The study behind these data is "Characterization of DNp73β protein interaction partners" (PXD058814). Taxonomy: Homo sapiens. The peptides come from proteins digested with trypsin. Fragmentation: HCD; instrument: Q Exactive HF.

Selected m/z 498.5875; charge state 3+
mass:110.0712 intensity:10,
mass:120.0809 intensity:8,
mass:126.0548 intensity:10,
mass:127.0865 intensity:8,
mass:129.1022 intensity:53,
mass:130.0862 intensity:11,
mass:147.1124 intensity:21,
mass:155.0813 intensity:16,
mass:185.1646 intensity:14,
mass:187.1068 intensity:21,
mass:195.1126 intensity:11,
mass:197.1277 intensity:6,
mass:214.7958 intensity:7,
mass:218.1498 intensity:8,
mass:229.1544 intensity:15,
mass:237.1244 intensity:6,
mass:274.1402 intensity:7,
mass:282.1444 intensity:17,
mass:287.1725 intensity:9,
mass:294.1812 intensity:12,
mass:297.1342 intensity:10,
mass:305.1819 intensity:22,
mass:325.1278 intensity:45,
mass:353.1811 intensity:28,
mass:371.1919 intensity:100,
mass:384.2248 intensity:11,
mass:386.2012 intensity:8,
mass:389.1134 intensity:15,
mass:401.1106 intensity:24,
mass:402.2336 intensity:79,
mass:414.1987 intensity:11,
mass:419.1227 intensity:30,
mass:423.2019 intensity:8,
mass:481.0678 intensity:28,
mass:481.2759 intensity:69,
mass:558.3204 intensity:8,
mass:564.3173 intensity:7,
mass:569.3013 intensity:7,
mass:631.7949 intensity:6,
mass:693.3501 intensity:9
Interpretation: VKIEDSEENGVFK (fairly high)
Calculated mass: 1492.7409 Da
Intensity explained: 16%
Protein match: Integrin-binding sialoprotein (IBSP, P21815)
Neutral mass: 1492.741 Da
Residues whose order the peaks leave open: V1-E7, N9-G10
Annotation: y1-H2O+ = 129.1022 | y1+ = 147.1124 | y2+ = 294.1812 | y1-NH3+ = 130.0862 | y6+ = 693.3501 | immonium F = 120.0809 | y5+ = 564.3173 | y3++ = 197.1277